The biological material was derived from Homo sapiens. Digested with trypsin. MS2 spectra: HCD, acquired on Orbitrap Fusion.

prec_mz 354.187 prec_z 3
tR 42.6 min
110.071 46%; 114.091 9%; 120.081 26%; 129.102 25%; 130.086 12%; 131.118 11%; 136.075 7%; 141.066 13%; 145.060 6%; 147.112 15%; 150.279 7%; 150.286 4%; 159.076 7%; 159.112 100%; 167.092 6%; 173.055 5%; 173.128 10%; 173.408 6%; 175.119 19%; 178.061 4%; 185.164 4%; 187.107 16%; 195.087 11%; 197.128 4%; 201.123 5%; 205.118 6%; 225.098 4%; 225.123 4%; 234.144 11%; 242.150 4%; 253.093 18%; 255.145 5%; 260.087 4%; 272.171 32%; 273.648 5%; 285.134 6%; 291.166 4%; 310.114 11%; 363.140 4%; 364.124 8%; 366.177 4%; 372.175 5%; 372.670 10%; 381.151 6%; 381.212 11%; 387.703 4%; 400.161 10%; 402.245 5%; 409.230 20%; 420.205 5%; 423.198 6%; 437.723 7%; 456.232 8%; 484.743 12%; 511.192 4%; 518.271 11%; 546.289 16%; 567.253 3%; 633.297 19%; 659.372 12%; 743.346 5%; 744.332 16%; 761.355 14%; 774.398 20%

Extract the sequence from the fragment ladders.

For the precursor at m/z 354.187 in charge state 3+, the neutral mass is 1059.539 Da.

y-ion ladder, read starting at the C-terminus, from H2O plus a proton (19.018):
y1 147.112: +128.094 = K
y2 234.144: +87.032 = S
y3 381.212: +147.068 = F
y4 518.271: +137.059 = H
y5 633.297: +115.026 = D
y6 761.355: +128.058 = Q
Last y ion to whole peptide (MH+): 299.19 = a gap that this step does not resolve

Together the steps give [299.19]QDHFSK, with each open stretch written as its mass.

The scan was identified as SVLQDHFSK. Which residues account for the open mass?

The gap of 299.19 is SVL, calculated 299.185.
Whole peptide: calculated 1059.535 Da, measured 1059.539.

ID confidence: 99%
Ion assignments:
| m/z | ion |
|---|---|
| 147.11 | y1 |
| 234.14 | y2 |
| 381.21 | y3 |
| 518.27 | y4 |
| 633.30 | y5 |
| 761.36 | y6 |
| 437.72 | y7(2+) |
| 187.11 | b2 |
| 129.10 | y1-H2O |
| 130.09 | y1-NH3 |
| 743.35 | y6-H2O |
| 744.33 | y6-NH3 |
| 372.18 | y6-H2O(2+) |
| 372.67 | y6-NH3(2+) |
| 159.11 | a2 |
| 225.10 | internal-DH-CO |
| 242.15 | internal-LQ |
| 253.09 | internal-DH |
| 285.13 | internal-HF |
| 381.15 | internal-QDH |
| 400.16 | internal-DHF |
| 110.07 | immonium H |
| 120.08 | immonium F |